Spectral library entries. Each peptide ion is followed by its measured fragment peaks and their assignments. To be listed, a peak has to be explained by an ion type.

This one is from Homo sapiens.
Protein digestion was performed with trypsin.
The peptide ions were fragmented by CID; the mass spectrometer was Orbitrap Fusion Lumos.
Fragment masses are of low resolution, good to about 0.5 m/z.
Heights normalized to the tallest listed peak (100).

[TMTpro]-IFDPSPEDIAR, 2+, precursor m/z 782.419
359.37 (5) y3+
390.41 (3) a1+
418.29 (9) b1+
474.32 (3) y4+
680.39 (94) b3+
681.43 (11) b3+ isotope
773.57 (16) precursor-H2O++
884.45 (100) y8+
885.43 (19) y8+ isotope
999.39 (3) y9+
1146.77 (9) y10+
1205.48 (5) b8+
Confidence in the match: very likely, 95%

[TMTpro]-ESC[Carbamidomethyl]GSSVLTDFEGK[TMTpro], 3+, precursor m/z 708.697
451.44 (26) y1+
493.26 (8) a2+
506.32 (8) b7++
508.37 (100) y2+
509.39 (20) y2+ isotope
562.97 (39) b8++
613.57 (36) b9++
637.43 (42) y3+
638.52 (7) y3+ isotope
670.94 (20) b10++
744.68 (62) b11++
784.45 (13) y4+
809.23 (88) b12++
1011.57 (20) b7+
1124.62 (13) b8+
Confidence in the match: near certain, 99%

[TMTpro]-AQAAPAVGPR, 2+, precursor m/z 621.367
312.23 (23) y3-NH3+
348.38 (14) a1+
376.29 (82) b1+
411.33 (10) y4-NH3+
504.39 (39) b2+
575.43 (54) b3+
596.38 (48) y6+
612.54 (76) precursor-H2O++
646.37 (77) b4+
667.34 (41) y7+
738.42 (47) y8+
814.49 (24) b6+
866.45 (100) y9+
913.61 (58) b7+
970.61 (25) b8+
Confidence in the match: near certain, 99%

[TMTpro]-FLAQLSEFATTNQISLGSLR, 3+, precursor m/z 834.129
375.31 (12) y3+
432.28 (21) y4+
545.48 (12) y5+
620.90 (9) b8++
632.43 (34) y6+
656.44 (8) b9++
706.88 (8) b10++
745.55 (11) y7+
748.43 (22) b11-H2O++
812.35 (9) y15++
873.49 (5) y8+
878.55 (11) b13++
926.22 (6) b14-H2O++
935.11 (100) b14++
969.66 (9) b15-H2O++ or y9-H2O+
978.76 (9) b15++
987.51 (11) y9+
1063.55 (15) b17++
1088.53 (6) y10+
1093.55 (6) b7+
1107.14 (6) b18++
1154.78 (5) b19-H2O++
1311.77 (5) b9+
Confidence in the match: near certain, 99%